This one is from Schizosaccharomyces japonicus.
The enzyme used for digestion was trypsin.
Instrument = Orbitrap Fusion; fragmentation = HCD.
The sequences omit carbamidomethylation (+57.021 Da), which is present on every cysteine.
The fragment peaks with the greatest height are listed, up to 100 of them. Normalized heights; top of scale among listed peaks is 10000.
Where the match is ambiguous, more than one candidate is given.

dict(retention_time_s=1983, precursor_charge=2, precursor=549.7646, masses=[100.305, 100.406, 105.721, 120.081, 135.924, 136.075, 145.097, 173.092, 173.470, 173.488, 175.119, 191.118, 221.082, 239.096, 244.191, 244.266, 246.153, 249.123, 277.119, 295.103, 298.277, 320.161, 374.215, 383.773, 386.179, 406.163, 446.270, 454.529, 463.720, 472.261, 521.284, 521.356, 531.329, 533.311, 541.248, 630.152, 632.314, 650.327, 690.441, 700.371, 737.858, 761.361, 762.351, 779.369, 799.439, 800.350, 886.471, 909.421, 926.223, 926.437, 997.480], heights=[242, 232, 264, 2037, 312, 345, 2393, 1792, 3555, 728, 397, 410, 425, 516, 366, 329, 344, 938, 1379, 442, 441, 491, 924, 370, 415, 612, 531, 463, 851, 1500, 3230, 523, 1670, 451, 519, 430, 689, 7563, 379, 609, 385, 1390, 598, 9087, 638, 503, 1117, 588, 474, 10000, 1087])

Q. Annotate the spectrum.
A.
imm F	120.081
a2+	145.097
b2+	173.092
y1+	175.119
y2+	246.153
int(FE-CO)	249.123
int(FE)	277.119
b3+	320.161
y3+	374.215
int(FEE)	406.163
y7++	463.720
y4+	521.284
prec-NH3++	541.248
y5-H2O+	632.314
y5+	650.327
y6-H2O+	761.361
y6+	779.369
y7+	926.437
y8+	997.480

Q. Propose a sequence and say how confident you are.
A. TAFEEFQAR
Reliability: 0.99
Also possible: none

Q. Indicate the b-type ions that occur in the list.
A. b2 and b3.

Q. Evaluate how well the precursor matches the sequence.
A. Theoretical m/z 549.7644; mass error +0.4 ppm.

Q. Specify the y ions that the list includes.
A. y1, y2, y3, y4, y5, y6, y7 and y8.